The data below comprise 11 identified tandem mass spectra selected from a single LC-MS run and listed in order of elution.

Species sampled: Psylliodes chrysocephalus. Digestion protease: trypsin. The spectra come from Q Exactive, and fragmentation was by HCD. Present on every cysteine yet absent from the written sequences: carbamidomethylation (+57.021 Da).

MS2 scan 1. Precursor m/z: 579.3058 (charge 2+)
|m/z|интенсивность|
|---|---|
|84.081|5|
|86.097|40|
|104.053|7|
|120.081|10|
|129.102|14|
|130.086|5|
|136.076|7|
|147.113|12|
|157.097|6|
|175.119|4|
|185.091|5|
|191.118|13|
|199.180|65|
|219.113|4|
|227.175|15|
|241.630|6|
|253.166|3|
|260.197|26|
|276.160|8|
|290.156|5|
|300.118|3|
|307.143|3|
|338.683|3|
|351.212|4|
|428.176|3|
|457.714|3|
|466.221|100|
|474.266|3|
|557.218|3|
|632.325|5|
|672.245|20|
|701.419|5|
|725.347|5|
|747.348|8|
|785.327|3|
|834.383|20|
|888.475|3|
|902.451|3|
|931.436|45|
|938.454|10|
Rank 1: LIPSDQEDLK, 0.99
PTMs: none; Theoretical neutral mass: 1156.5976 Da; Precursor error: -0.5 ppm; Taxon: Psylliodes chrysocephalus; Precursor neutral mass: 1156.597 Da
Fragment assignments: Imm-K-NH3 at 84.081, Imm-L/I at 86.097, y1-H2O at 129.102, y1-NH3 at 130.086, y1 at 147.113, internal-PS-CO at 157.097, internal-PS at 185.091, a2 at 199.180, b2 at 227.175, y2 at 260.197, internal-PSD at 300.118, internal-PSDQ at 428.176, y8++ at 466.221, internal-PSDQE at 557.218, y5 at 632.325, internal-PSDQED at 672.245, y6 at 747.348, y7 at 834.383, y8 at 931.436

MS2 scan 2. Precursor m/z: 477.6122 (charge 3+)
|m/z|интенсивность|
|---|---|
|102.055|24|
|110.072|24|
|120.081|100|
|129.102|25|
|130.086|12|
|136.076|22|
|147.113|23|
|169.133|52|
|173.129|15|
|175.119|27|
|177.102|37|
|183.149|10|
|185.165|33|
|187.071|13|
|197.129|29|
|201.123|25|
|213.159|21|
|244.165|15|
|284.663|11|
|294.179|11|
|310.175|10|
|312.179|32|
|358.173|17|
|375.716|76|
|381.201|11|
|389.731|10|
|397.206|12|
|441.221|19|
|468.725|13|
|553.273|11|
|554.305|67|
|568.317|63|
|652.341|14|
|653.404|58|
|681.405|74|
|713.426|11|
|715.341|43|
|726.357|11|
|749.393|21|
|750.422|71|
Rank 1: RPGSIGLPVIEHR, 0.99
PTMs: none; Theoretical neutral mass: 1429.8154 Da; Precursor error: -0.4 ppm; Taxon: Psylliodes chrysocephalus; Precursor neutral mass: 1429.815 Da
Fragment assignments: Imm-E at 102.055, Imm-H at 110.072, internal-PV-CO at 169.133, internal-SI-CO at 173.129, y1 at 175.119, internal-VI-CO at 185.165, internal-PV at 197.129, internal-SI at 201.123, internal-VI at 213.159, b6++ at 284.663, y2 at 312.179, y6++ at 375.716, b8++ at 389.731, y3 at 441.221, y4 at 554.305, b6 at 568.317, a7 at 653.404, b7 at 681.405, y6 at 750.422

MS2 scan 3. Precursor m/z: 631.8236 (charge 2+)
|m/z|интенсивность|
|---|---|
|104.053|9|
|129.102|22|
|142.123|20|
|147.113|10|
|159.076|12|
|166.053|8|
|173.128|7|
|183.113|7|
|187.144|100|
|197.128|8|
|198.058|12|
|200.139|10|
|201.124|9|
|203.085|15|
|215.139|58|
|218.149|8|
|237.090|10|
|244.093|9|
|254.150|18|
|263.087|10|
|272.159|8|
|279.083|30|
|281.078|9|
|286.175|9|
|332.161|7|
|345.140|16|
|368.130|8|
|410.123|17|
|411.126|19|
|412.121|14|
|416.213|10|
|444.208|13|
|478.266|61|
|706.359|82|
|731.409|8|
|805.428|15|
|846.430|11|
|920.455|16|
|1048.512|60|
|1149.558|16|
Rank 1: ITGADVPMPYAK, 0.99
PTMs: none; Theoretical neutral mass: 1261.6377 Da; Precursor error: -4.0 ppm; Taxon: Psylliodes chrysocephalus; Precursor neutral mass: 1261.633 Da
Fragment assignments: Imm-M at 104.053, y1-H2O at 129.102, y1 at 147.113, internal-TG at 159.076, a2 at 187.144, b2-H2O at 197.128, y2-H2O at 200.139, y2-NH3 at 201.124, b2 at 215.139, y2 at 218.149, internal-GAD at 244.093, b3-H2O at 254.150, b3 at 272.159, internal-PYA at 332.161, internal-TGAD at 345.140, y4 at 478.266, y6 at 706.359, y7 at 805.428, y8 at 920.455, y10 at 1048.512, y11 at 1149.558

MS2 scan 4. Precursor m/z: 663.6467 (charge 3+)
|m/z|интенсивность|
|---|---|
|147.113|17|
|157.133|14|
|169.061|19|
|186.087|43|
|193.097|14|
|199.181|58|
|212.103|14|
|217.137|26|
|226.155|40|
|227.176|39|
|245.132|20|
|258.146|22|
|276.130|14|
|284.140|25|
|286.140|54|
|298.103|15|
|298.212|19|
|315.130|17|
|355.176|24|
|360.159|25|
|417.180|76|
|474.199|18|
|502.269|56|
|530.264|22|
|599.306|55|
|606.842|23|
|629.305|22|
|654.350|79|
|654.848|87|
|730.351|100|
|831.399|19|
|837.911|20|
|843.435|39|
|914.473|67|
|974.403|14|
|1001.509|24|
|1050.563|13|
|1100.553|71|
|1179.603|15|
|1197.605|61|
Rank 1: ANEPNFDVTGLTPGHEYK, 0.90
PTMs: none; Theoretical neutral mass: 1987.9276 Da; Precursor error: -4.7 ppm; Taxon: Psylliodes chrysocephalus; Precursor neutral mass: 1987.918 Da
Fragment assignments: y1 at 147.113, b2-NH3 at 169.061, b2 at 186.087, b3-NH3 at 298.103, b3 at 315.130, y6 at 730.351, y7 at 831.399, y15++ at 837.911, y9 at 1001.509
Likely also present: KPWALTFSYGR, charge 2, m/z 663.35; its peaks: b2 at 226.155, y5 at 629.305, y7 at 843.435, y8 at 914.473, y9 at 1100.553, y10 at 1197.605

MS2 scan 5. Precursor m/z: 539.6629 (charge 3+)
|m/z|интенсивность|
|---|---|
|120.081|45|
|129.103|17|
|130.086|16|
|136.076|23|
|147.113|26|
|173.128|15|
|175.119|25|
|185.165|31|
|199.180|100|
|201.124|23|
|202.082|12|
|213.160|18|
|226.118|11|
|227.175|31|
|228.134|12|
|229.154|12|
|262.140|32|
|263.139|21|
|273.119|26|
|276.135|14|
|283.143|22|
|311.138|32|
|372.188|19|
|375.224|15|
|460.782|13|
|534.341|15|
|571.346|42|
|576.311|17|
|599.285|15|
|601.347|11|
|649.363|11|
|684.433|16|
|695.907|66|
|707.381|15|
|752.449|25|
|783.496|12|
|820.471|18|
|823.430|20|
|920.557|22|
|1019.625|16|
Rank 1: ILSNAVVHVIPVIDK, 0.99
PTMs: none; Theoretical neutral mass: 1615.9661 Da; Precursor error: +0.5 ppm; Taxon: Psylliodes chrysocephalus; Precursor neutral mass: 1615.967 Da
Fragment assignments: y1-H2O at 129.103, y1-NH3 at 130.086, y1 at 147.113, internal-LS-CO at 173.128, internal-VI-CO at 185.165, a2 at 199.180, internal-LS at 201.124, internal-SN at 202.082, internal-VI at 213.160, b2 at 227.175, y2 at 262.140, internal-SNA at 273.119, internal-SNAV at 372.188, y3 at 375.224, y8++ at 460.782, y5 at 571.346, y6 at 684.433, y13++ at 695.907, y14++ at 752.449, y7 at 783.496, y8 at 920.557, y9 at 1019.625

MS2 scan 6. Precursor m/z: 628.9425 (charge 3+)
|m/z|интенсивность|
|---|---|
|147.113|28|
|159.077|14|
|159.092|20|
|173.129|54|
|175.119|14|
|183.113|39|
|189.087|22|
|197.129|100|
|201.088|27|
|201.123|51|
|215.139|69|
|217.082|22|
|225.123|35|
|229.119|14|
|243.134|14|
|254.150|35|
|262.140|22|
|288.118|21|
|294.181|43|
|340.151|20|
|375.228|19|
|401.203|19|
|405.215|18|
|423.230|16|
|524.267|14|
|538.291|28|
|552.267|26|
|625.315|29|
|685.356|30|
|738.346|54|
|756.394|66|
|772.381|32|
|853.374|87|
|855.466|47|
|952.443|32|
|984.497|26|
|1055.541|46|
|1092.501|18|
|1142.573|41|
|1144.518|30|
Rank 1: EIDTDNSGTVDWEEFK, 0.99
PTMs: none; Theoretical neutral mass: 1883.8061 Da; Precursor error: -0.2 ppm; Taxon: Psylliodes chrysocephalus; Precursor neutral mass: 1883.806 Da
Fragment assignments: y1 at 147.113, Imm-W at 159.092, a2 at 215.139, b2-H2O at 225.123, b2 at 243.134, y2 at 294.181, b3-H2O at 340.151, y3-H2O at 405.215, y4 at 552.267, y5 at 738.346, y6 at 853.374, y7 at 952.443, y9-H2O at 1092.501
Likely also present: LSAEVAFYLDK, charge 2, m/z 628.33; its peaks: b2 at 201.123, y2 at 262.140, b4 at 401.203, y4 at 538.291, y5 at 685.356, y6 at 756.394, y7 at 855.466, y9 at 1055.541, y10 at 1142.573

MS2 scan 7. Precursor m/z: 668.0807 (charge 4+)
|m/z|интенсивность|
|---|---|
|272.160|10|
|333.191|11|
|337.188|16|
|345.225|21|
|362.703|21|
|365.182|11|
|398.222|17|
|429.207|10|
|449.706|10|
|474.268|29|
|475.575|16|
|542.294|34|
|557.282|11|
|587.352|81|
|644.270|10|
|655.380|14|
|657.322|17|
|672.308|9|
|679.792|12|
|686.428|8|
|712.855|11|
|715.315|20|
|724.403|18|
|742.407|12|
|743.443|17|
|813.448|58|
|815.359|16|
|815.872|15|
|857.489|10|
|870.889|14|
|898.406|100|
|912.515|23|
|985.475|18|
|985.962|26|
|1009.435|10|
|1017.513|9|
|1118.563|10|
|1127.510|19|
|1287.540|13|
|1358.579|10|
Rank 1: KDGGAILSAVQSLAACTQPEDSHWK, 0.99
PTMs: only the fixed ones; Theoretical neutral mass: 2668.2915 Da; Precursor error: +0.8 ppm; Taxon: Psylliodes chrysocephalus; Precursor neutral mass: 2668.294 Da
Fragment assignments: internal-LSA at 272.160, y2 at 333.191, b8-H2O++ at 362.703, b9-H2O++ at 398.222, b5 at 429.207, y7++ at 449.706, b6 at 542.294, y4 at 557.282, y10++ at 644.270, b7 at 655.380, y5 at 672.308, y11++ at 679.792, y12++ at 715.315, b8-H2O at 724.403, b8 at 742.407, b9 at 813.448, y14++ at 815.359, y15-NH3++ at 870.889, y7 at 898.406, b10 at 912.515, y8-NH3 at 1009.435, y9 at 1127.510, y10 at 1287.540, y11 at 1358.579

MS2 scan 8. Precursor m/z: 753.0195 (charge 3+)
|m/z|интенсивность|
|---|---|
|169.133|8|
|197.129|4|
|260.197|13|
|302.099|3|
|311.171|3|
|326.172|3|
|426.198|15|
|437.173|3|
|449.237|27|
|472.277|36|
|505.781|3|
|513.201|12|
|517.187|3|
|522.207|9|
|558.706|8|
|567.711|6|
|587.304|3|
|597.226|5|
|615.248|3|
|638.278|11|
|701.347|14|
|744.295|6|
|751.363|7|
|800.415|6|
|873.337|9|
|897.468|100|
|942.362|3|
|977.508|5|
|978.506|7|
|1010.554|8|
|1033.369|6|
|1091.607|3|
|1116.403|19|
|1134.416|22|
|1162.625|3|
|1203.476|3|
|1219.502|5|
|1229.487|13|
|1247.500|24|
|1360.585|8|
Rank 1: DGESAHFECTLIPVNDPDLK, 0.99
PTMs: only the fixed ones; Theoretical neutral mass: 2256.0369 Da; Precursor error: -0.1 ppm; Taxon: Psylliodes chrysocephalus; Precursor neutral mass: 2256.037 Da
Fragment assignments: internal-PV-CO at 169.133, internal-PV at 197.129, y2 at 260.197, b3 at 302.099, internal-PVN at 311.171, internal-PDL at 326.172, internal-PVND at 426.198, b8++ at 437.173, y8++ at 449.237, y4 at 472.277, y9++ at 505.781, b9++ at 517.187, b10-H2O++ at 558.706, b10++ at 567.711, y5 at 587.304, b6 at 597.226, b11-H2O++ at 615.248, internal-PVNDPD at 638.278, y6 at 701.347, b7 at 744.295, y7 at 800.415, b8 at 873.337, y8 at 897.468, y9 at 1010.554, b9 at 1033.369, b10-H2O at 1116.403, b10 at 1134.416, a11 at 1219.502, b11-H2O at 1229.487, b11 at 1247.500, b12 at 1360.585

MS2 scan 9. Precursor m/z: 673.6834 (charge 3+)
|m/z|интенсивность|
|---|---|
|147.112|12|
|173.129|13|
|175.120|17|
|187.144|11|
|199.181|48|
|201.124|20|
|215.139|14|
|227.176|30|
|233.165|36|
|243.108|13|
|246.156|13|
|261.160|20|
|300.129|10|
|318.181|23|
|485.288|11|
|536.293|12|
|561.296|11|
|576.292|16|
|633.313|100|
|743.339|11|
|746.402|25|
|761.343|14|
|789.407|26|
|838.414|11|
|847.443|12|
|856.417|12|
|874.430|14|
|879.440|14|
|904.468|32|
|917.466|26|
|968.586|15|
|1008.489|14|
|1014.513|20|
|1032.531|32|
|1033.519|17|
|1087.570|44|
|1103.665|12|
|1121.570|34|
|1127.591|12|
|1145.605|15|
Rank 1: ISTADCLILGAGTLGCAVAR, 0.99
PTMs: only the fixed ones; Theoretical neutral mass: 2018.0289 Da; Precursor error: -0.3 ppm; Taxon: Psylliodes chrysocephalus; Precursor neutral mass: 2018.028 Da
Fragment assignments: a2 at 173.129, y1 at 175.120, internal-TL-CO at 187.144, internal-LI-CO at 199.181, b2 at 201.124, internal-TL at 215.139, internal-LI at 227.176, y2 at 246.156, y5 at 576.292, y6 at 633.313, b7-H2O at 743.339, y7 at 746.402, b7 at 761.343, y8 at 847.443, b8-H2O at 856.417, b8 at 874.430, y9 at 904.468, y11-H2O at 1014.513, y11 at 1032.531, y12-H2O at 1127.591, y12 at 1145.605

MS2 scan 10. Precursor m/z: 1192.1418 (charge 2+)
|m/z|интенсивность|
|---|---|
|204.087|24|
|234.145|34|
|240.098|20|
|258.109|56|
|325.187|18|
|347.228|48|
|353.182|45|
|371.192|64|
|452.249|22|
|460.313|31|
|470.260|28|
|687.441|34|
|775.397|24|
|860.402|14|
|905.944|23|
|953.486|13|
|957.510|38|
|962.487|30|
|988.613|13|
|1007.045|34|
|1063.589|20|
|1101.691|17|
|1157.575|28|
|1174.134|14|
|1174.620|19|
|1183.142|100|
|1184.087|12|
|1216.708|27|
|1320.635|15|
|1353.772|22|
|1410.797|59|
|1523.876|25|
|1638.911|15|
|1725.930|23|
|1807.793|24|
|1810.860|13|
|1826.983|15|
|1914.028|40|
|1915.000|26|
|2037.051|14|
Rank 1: EQIVSTSDIGHDLTTVNLLLSK, 0.99
PTMs: none; Theoretical neutral mass: 2382.2642 Da; Precursor error: +2.0 ppm; Taxon: Psylliodes chrysocephalus; Precursor neutral mass: 2382.269 Da
Fragment assignments: y2 at 234.145, b2-H2O at 240.098, b2 at 258.109, y3 at 347.228, b3-H2O at 353.182, b3 at 371.192, b4-H2O at 452.249, y4 at 460.313, b4 at 470.260, y6 at 687.441, b8 at 860.402, b17++ at 905.944, b18-H2O++ at 953.486, y18++ at 957.510, b18++ at 962.487, y9 at 988.613, y19++ at 1007.045, y20++ at 1063.589, y10 at 1101.691, precursor-H2O++ at 1183.142, y11 at 1216.708, y12 at 1353.772, y13 at 1410.797, y14 at 1523.876, y15 at 1638.911, y16 at 1725.930, b17 at 1810.860, y17 at 1826.983, y18 at 1914.028, b19 at 2037.051

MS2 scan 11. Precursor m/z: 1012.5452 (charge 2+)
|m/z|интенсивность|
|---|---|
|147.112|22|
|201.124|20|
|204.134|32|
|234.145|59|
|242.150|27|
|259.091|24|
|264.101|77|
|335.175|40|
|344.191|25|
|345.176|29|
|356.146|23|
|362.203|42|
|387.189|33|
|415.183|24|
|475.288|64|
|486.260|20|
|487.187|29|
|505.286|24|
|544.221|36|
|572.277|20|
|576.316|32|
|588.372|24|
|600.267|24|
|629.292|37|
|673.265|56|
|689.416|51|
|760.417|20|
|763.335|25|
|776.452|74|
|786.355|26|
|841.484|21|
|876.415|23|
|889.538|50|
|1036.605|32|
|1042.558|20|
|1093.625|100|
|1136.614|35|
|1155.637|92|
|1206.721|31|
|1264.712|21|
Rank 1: [-17.0265]-QTLYTGLKGAFTAIAGLMGK, 0.90
PTMs: cyclisation to pyroglutamate on the N-terminus; Theoretical neutral mass: 2023.0812 Da; Precursor error: -2.7 ppm; Taxon: Psylliodes chrysocephalus; Precursor neutral mass: 2023.076 Da
Fragment assignments: y1 at 147.112, y2 at 204.134, y3 at 335.175, y5 at 505.286, b5-H2O at 572.277, y6 at 576.316, b6-H2O at 629.292, b15++ at 760.417, y12 at 1136.614, y13 at 1264.712